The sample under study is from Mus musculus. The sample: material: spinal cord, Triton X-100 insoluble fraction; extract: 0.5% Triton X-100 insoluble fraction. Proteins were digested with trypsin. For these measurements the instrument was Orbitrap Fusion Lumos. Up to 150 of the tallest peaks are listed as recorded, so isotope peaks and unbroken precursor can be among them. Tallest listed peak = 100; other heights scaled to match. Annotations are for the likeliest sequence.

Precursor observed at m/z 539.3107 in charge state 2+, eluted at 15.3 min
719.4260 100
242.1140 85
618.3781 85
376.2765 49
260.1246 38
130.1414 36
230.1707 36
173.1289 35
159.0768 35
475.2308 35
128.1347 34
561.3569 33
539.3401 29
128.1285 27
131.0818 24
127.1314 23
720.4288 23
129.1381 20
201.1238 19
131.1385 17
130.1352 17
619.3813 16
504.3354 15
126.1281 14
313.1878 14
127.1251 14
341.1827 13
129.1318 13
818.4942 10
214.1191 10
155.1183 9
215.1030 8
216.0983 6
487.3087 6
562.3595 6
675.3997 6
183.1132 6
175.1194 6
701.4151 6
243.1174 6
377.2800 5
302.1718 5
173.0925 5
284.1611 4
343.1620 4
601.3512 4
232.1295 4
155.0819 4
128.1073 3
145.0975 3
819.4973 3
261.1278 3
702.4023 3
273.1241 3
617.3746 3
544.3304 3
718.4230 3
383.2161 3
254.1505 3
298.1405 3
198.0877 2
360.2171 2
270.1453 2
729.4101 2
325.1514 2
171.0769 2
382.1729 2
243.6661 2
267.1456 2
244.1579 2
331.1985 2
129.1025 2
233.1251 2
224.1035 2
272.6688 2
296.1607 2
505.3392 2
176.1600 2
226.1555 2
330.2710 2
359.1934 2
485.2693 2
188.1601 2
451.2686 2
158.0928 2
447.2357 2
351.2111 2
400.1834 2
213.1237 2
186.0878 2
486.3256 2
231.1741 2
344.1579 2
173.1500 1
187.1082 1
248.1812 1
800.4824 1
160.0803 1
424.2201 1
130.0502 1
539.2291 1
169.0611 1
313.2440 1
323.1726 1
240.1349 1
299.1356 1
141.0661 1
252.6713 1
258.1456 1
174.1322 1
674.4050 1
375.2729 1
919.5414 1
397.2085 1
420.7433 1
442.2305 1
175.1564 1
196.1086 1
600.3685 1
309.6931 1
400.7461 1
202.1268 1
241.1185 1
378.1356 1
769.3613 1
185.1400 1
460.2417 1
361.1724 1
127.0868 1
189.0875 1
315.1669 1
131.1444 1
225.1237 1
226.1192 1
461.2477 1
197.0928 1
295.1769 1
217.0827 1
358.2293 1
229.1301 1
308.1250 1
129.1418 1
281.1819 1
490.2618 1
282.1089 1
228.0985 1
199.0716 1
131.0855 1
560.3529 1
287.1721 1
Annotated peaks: 376.2765 = y1, 504.3354 = y2, 561.3569 = y3, 618.3781 = y4, 309.6931 = y4^2, 818.4942 = y6, 919.5414 = y7, 159.0768 = b2, 260.1246 = b3, 460.2417 = b5, 486.3256 = y2-H2O, 487.3087 = y2-NH3, 544.3304 = y3-NH3, 600.3685 = y4-H2O, 601.3512 = y4-NH3, 800.4824 = y6-H2O, 400.7461 = y6-H2O^2, 451.2686 = y7-H2O^2, 141.0661 = b2-H2O, 242.1140 = b3-H2O, 442.2305 = b5-H2O, 232.1295 = a3, 158.0928 = internal-GQ-CO, 173.1289 = internal-LS-CO, 183.1132 = internal-LS-H2O, 186.0878 = internal-GQ, 201.1238 = internal-LS, 240.1349 = internal-LSG-H2O, 258.1456 = internal-LSG, 284.1611 = internal-TLS-H2O, 302.1718 = internal-TLS, 315.1669 = internal-LSGG, 359.1934 = internal-TLSG, 230.1707 = cleaved tag, 126.1281 = reporter, 127.1251 = reporter, 127.1314 = reporter, 128.1285 = reporter, 128.1347 = reporter, 129.1318 = reporter, 129.1381 = reporter, 129.1418 = reporter, 130.1352 = reporter, 130.1414 = reporter, 131.1385 = reporter, 131.1444 = reporter, 160.0803 = b2 M+1, 174.1322 = internal-LS-CO M+1, 202.1268 = internal-LS M+1, 231.1741 = cleaved tag M+1, 243.1174 = b3-H2O M+1, 261.1278 = b3 M+1, 377.2800 = y1 M+1, 505.3392 = y2 M+1, 562.3595 = y3 M+1, 619.3813 = y4 M+1, 819.4973 = y6 M+1
Best hit: GTTLSGGQK(+229.16) (99%)
PTMs: a TMT 6/10/11-plex tag on K9
Chemical formula: C42[13C]4H81N12[15N]O16
Monoisotopic mass: 1076.6029 Da
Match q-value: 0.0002
Taxon: Mus musculus
Neutral mass: 1076.607 Da
Order taken from the database: G1-T2, L4-S5